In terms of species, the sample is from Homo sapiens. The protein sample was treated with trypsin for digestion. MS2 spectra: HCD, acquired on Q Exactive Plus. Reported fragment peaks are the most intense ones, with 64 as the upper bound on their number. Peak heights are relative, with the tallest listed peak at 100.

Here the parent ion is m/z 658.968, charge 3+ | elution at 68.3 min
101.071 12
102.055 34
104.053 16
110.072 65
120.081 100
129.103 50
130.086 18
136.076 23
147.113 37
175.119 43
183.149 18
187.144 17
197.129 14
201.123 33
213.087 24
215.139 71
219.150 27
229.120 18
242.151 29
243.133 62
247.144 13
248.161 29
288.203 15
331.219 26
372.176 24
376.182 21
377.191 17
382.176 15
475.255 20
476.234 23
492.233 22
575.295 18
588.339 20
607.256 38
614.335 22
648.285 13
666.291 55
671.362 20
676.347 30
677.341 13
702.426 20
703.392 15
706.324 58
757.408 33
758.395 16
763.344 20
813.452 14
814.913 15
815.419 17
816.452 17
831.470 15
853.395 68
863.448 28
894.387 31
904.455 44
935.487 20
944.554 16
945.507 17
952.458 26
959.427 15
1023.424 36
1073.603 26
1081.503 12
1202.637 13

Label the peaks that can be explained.
101.07 Q immonium, 102.06 E immonium, 104.05 M immonium, 120.08 F immonium, 129.10 y1-H2O, 130.09 y1-NH3, 147.11 y1, 248.16 y2, 382.18 b6++, 475.26 internal-EVFV, 492.23 y4, 607.26 y5, 648.29 b5-H2O, 666.29 b5, 706.32 y6, 763.34 b6, 853.40 y7, 894.39 b7, 952.46 y8, 959.43 b8-CH4SO, 1023.42 b8, 1081.50 y9

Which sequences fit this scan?
KFM[Oxidation]QDPMEVFVDDETK (near certain, 99%)

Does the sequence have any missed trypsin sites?
Missed cleavage count: 1; located after K1.

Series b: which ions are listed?
b5, b6, b7 and b8.